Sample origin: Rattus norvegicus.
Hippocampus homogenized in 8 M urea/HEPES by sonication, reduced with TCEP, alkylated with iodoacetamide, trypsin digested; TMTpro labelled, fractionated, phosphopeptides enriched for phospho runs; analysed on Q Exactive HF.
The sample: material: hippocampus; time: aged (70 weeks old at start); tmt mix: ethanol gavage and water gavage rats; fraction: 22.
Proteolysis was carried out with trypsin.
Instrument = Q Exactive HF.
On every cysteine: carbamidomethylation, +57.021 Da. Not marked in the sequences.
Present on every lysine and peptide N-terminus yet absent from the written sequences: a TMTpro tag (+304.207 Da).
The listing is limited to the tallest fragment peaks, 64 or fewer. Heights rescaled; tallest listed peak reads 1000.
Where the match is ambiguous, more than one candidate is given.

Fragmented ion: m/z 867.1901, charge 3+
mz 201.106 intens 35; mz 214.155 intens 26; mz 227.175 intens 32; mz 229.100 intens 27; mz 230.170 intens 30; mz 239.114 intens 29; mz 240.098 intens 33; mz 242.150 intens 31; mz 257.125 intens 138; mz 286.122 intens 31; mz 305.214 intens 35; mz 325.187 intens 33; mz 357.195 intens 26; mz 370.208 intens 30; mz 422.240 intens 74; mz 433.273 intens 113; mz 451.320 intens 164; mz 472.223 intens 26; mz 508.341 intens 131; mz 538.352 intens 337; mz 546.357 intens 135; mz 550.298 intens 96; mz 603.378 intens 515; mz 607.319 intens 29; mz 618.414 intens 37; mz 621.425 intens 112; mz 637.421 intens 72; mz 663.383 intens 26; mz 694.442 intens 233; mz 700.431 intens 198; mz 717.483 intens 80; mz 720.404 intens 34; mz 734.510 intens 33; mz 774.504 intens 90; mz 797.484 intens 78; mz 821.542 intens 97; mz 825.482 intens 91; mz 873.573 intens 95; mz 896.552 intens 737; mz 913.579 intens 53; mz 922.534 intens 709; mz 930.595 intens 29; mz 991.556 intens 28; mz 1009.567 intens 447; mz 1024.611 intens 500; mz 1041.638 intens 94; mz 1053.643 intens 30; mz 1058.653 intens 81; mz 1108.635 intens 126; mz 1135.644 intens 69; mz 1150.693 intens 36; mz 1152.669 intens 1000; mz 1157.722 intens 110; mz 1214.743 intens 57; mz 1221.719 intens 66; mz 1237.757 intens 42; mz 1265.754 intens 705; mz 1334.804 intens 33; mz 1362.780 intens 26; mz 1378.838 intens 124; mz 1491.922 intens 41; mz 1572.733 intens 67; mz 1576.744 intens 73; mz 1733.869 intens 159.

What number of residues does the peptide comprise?
Length: 19 residues.

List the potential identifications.
QLGPPVQQIILVSPMGVSK [firm]

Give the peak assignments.
PM-CO internal at 201.106, QI-CO internal at 214.155, II internal at 227.175, PM internal at 229.100, QI internal at 242.150, QQ internal at 257.125, PMG internal at 286.122, tag ion at 305.214, PVQ internal at 325.187, QQI internal at 370.208, PPVQ internal at 422.240, b1 at 433.273, y1 at 451.320, PMGVS internal at 472.223, y2 at 538.352, b2 at 546.357, PPVQQ internal at 550.298, b3 at 603.378, y3 at 637.421, PPVQQI internal at 663.383, y4 at 694.442, b4 at 700.431, b5 at 797.484, y5 at 825.482, b6 at 896.552, y6 at 922.534, y7-H2O at 991.556, y7 at 1009.567, b7 at 1024.611, y8 at 1108.635, b8-NH3 at 1135.644, b8 at 1152.669, y9 at 1221.719, a9 at 1237.757, b9 at 1265.754, y10 at 1334.804, b10 at 1378.838, b11 at 1491.922

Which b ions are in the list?
b1, b2, b3, b4, b5, b6, b7, b8, b9, b10 and b11.